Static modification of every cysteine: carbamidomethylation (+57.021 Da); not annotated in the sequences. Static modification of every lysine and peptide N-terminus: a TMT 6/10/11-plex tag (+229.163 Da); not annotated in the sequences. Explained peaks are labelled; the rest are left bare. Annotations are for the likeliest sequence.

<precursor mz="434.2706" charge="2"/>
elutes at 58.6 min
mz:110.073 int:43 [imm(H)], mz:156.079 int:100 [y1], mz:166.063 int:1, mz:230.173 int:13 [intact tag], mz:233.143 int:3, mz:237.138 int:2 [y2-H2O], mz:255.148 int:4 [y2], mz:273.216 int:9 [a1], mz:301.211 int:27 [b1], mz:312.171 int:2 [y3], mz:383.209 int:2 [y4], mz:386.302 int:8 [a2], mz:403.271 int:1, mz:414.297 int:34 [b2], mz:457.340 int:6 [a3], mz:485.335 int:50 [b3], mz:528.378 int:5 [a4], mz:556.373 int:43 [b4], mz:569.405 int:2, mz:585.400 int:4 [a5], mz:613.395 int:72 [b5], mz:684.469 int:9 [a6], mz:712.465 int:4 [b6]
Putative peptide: ALAAGVH
Posterior probability: 0.99
Lower-ranked matches: n/a
Modified residues: only the fixed ones
Calculated mass: 866.5177 Da
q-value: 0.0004
Taxon: Desulfitobacterium hafniense
Neutral mass: 866.527 Da
Peptide ends: one end was not made by the enzyme
Residues whose order the peaks leave open: none

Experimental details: Derived from Desulfitobacterium hafniense DCB-2. Recorded for this sample: strain: DCB-2; material: cells; extract: OFF-Gel peptide fraction; fraction: 10. For digestion, trypsin was used. Acquisition: HCD on Orbitrap Fusion Lumos.